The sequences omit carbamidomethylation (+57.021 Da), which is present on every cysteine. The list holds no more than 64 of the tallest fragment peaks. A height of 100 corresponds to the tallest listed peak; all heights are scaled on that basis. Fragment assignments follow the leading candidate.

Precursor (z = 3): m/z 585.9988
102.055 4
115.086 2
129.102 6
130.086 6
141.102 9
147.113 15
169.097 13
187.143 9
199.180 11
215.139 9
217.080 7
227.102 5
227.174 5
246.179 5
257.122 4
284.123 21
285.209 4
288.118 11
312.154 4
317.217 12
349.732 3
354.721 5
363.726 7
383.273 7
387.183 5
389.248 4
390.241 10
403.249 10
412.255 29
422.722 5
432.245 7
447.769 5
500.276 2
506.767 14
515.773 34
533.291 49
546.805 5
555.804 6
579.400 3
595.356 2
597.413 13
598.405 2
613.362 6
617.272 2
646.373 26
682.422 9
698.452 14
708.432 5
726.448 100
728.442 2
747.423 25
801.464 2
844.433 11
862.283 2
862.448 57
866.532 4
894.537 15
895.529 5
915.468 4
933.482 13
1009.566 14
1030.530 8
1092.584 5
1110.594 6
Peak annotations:
102.055,imm(E)
129.102,y1-H2O
130.086,y1-NH3
141.102,int. PA-CO
147.113,y1
169.097,int. PA
187.143,int. LT-CO
199.180,a2
215.139,int. LT
217.080,int. DT
227.102,int. EP
227.174,b2
246.179,y2
284.123,int. PAD
288.118,int. ADT
317.217,y3
354.721,b6-H2O 2+
363.726,b6 2+
383.273,b3
387.183,int. TDAV
403.249,b7-H2O 2+
412.255,b7 2+
422.722,y8-H2O 2+
432.245,y4
447.769,b8 2+
506.767,y10-H2O 2+
515.773,y10 2+
533.291,y5
546.805,b10-H2O 2+
555.804,b10 2+
579.400,b5-H2O
597.413,b5
646.373,y6
698.452,a6
708.432,b6-H2O
726.448,b6
747.423,y7
844.433,y8-H2O
862.448,y8
894.537,b8
915.468,y9-H2O
933.482,y9
1009.566,b9
1030.530,y10
1092.584,b10-H2O
1110.594,b10
Putative peptide: LLRLTEPADTITDAVK, very strong
Modifications: none
Elemental formula: C77H134N20O26
Theoretical neutral mass: 1754.9778 Da
Precursor error: -1.8 ppm
Source protein: Kallikrein-1 (KLK1, P06870)
Protein's organism: Homo sapiens
Neutral mass: 1754.975 Da
Residues whose order the peaks leave open: L4-T5

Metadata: Sample source (organism): Homo sapiens. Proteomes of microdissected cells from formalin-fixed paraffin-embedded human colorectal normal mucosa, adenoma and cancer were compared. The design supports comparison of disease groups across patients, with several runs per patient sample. Sample conditions: material: colorectal tissue, microdissected cells (FFPE); clinical group: normal mucosa. Fragmentation = HCD.